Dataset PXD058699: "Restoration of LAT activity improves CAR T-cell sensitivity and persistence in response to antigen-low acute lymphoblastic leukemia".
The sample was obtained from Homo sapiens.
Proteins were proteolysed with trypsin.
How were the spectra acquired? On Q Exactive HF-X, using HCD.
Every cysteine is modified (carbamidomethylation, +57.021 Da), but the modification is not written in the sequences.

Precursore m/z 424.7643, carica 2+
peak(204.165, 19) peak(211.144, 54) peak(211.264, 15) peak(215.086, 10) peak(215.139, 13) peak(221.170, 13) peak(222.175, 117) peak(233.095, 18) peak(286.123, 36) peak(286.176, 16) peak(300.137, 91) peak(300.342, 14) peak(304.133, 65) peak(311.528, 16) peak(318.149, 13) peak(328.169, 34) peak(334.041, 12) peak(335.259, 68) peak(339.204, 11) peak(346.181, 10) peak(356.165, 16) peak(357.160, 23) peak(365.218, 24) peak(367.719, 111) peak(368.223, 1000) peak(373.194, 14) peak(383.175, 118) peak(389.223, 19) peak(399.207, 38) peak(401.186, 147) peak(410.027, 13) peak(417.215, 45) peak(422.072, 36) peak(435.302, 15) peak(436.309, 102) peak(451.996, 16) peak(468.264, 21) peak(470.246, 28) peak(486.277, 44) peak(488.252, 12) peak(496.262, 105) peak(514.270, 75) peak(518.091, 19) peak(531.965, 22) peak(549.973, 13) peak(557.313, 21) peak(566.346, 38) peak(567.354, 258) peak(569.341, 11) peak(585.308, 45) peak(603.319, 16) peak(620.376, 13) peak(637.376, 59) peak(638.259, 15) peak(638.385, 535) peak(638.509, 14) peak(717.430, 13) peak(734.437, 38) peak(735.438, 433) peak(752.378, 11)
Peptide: IPAMTIAK(+4) - very strong
Chemical formula: C38H65[2H]4N9O10S
Matched intensity: 73%
Protein match: 60 kDa heat shock protein, mitochondrial (HSPD1, P10809)
Measured neutral mass: 847.514 Da
Interpreted peaks:
peak(204.165, 19)(y2-H2O) peak(211.144, 54)(b2) peak(211.264, 15)(?) peak(215.086, 10)(int MT-H2O) peak(215.139, 13)(int TI) peak(221.170, 13)(?) peak(222.175, 117)(y2) peak(233.095, 18)(int MT) peak(286.123, 36)(int AMT-H2O) peak(286.176, 16)(int TIA) peak(300.137, 91)(int PAM) peak(300.342, 14)(?) peak(304.133, 65)(int AMT) peak(311.528, 16)(?) peak(318.149, 13)(?) peak(328.169, 34)(int MTI-H2O) peak(334.041, 12)(?) peak(335.259, 68)(y3) peak(339.204, 11)(?) peak(346.181, 10)(int MTI) peak(356.165, 16)(?) peak(357.160, 23)(?) peak(365.218, 24)(?) peak(367.719, 111)(?) peak(368.223, 1000)(y7²⁺) peak(373.194, 14)(?) peak(383.175, 118)(?) peak(389.223, 19)(?) peak(399.207, 38)(?) peak(401.186, 147)(int PAMT) peak(410.027, 13)(?) peak(417.215, 45)(int AMTI) peak(422.072, 36)(?) peak(435.302, 15)(?) peak(436.309, 102)(y4) peak(451.996, 16)(?) peak(468.264, 21)(?) peak(470.246, 28)(?) peak(486.277, 44)(a5) peak(488.252, 12)(?) peak(496.262, 105)(b5-H2O) peak(514.270, 75)(b5) peak(518.091, 19)(?) peak(531.965, 22)(?) peak(549.973, 13)(?) peak(557.313, 21)(?) peak(566.346, 38)(?) peak(567.354, 258)(?) peak(569.341, 11)(?) peak(585.308, 45)(int PAMTIA) peak(603.319, 16)(?) peak(620.376, 13)(y6-H2O) peak(637.376, 59)(?) peak(638.259, 15)(?) peak(638.385, 535)(y6) peak(638.509, 14)(?) peak(717.430, 13)(y7-H2O) peak(734.437, 38)(?) peak(735.438, 433)(y7) peak(752.378, 11)(?)